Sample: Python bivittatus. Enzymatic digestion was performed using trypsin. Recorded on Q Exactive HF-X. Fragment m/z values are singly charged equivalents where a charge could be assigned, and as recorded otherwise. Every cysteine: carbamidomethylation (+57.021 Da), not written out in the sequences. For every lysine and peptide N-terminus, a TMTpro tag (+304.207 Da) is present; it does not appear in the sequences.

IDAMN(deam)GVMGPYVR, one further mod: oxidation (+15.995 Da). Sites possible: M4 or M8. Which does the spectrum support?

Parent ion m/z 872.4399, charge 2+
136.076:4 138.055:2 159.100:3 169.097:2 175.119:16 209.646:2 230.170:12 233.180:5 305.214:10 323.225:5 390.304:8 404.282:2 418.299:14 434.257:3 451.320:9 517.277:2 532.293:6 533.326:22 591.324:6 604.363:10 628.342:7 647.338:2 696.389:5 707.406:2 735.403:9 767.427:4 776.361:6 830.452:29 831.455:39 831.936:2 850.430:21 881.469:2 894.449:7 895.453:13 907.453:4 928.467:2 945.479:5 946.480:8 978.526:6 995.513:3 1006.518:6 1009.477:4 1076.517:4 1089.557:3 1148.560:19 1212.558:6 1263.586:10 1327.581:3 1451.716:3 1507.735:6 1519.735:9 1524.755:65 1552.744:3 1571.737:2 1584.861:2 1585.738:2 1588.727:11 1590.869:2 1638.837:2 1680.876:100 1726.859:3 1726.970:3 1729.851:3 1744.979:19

M8 bears the modification, and the peptide is IDAMN(deam)GVM(ox)GPYVR. Evidence: b4 at 735.403, b5 at 850.430 and y8 at 894.449. Fits M8. Does not fit M4.

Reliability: 99%
Labelled peaks: 175.119 -> y1; 591.324 -> y5; 894.449 -> y8; 1009.477 -> y9; 418.299 -> b1; 533.326 -> b2; 604.363 -> b3; 735.403 -> b4; 850.430 -> b5; 907.453 -> b6; 1006.518 -> b7; 517.277 -> y4-NH3; 830.452 -> y8-CH4SO; 945.479 -> y9-CH4SO; 1076.517 -> y10-CH4SO; 1089.557 -> b8-CH4SO; 1552.744 -> b12-NH3; 390.304 -> a1; 707.406 -> a4; 978.526 -> a7; 136.076 -> imm(Y); 305.214 -> intact tag